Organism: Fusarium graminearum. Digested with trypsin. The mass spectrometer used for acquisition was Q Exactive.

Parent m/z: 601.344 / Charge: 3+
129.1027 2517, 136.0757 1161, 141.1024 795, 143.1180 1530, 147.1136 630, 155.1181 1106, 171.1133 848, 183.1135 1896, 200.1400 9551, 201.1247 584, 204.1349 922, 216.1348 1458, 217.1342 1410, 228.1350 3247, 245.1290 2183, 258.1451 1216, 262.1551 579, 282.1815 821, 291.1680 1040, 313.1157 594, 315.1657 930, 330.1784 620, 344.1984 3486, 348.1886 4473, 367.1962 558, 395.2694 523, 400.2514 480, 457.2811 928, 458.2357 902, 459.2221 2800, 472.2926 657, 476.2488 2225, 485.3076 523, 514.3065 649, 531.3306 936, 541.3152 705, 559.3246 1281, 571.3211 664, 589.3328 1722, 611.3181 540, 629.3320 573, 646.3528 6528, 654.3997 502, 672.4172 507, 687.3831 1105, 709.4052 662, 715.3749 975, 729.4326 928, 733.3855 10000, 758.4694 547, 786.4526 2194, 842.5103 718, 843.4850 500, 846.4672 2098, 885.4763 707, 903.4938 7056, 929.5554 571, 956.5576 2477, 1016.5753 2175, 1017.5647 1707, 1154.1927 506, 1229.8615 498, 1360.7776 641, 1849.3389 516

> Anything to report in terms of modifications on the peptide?
No, nothing to report.

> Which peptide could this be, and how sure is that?
#1 NISKPFVLGLSGLQGSGK - near certain, 99%

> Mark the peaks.
129.1027 y1-H2O
143.1180 LG-CO internal
147.1136 y1
171.1133 LG internal
183.1135 IS-H2O internal
200.1400 a2
201.1247 IS internal
204.1349 y2
216.1348 SK internal
217.1342 PF-CO internal
228.1350 b2
245.1290 PF internal
258.1451 GLS internal
291.1680 y3
315.1657 b3
330.1784 y4-H2O
344.1984 b6++
348.1886 y4
367.1962 y8++
457.2811 PFVL internal
458.2357 y5-H2O
459.2221 y5-NH3
472.2926 KPFV internal
476.2488 y5
514.3065 PFVLG internal
571.3211 y6-H2O
589.3328 y6
629.3320 y7-NH3
646.3528 y7
687.3831 b6
715.3749 y8-H2O
733.3855 y8
786.4526 b7
846.4672 y9
885.4763 y10-H2O
903.4938 y10
956.5576 b9
1016.5753 y11

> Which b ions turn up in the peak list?
b2, b3, b6, b7 and b9.

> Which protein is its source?
Uncharacterized protein (MDCFG202_LOCUS358447, A0A2H3GMR8, Gibberella zeae), residues 24 to 41; it is shared, with other genes numbering 1.